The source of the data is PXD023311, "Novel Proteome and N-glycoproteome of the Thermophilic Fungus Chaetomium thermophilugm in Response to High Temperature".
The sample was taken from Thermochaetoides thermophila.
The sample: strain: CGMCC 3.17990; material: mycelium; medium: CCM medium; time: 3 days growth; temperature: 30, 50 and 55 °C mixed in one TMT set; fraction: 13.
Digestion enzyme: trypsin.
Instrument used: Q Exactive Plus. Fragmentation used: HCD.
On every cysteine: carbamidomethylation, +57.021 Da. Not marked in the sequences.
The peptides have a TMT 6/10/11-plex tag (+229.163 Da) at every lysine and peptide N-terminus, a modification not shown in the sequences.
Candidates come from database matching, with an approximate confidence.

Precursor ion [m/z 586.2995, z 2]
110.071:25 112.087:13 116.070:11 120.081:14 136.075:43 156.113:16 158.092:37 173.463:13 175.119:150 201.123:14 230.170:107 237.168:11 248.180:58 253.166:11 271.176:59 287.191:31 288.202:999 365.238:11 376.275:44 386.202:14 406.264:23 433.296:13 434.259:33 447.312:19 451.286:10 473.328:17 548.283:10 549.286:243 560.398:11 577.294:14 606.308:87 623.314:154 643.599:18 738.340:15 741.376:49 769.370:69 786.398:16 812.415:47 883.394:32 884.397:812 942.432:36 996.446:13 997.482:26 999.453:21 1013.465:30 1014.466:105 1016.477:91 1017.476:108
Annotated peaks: 175.119 y1+ | 288.202 y2+ | 623.314 y5+ | 738.340 y6+ | 287.191 b1+ | 434.259 b2+ | 549.286 b3+ | 606.308 b4+ | 769.370 b5+ | 884.397 b6+ | 997.482 b7+ | 158.092 y1-NH3+ | 271.176 y2-NH3+ | 386.202 y3-NH3+ | 548.283 y4-H2O+ | 406.264 a2+ | 741.376 a5+ | 577.294 p-H2O++ | 112.087 immonium R-NH3 | 120.081 immonium F | 136.075 immonium Y | 230.170 whole tag
What it could be:
#1 GFDGYDLR (0.99)
Modifications: only the fixed ones
Formula: C50[13C]4H79N12[15N]O16
Theoretical neutral mass: 1170.5872 Da
Precursor mass error: -2.4 ppm
Explained intensity: 79%
Source protein: Pentafunctional AROM polypeptide (CTHT_0008860, G0S061)
Position in protein: 1462-1469
Precursor neutral mass: 1170.584 Da
Order not shown by the fragments: none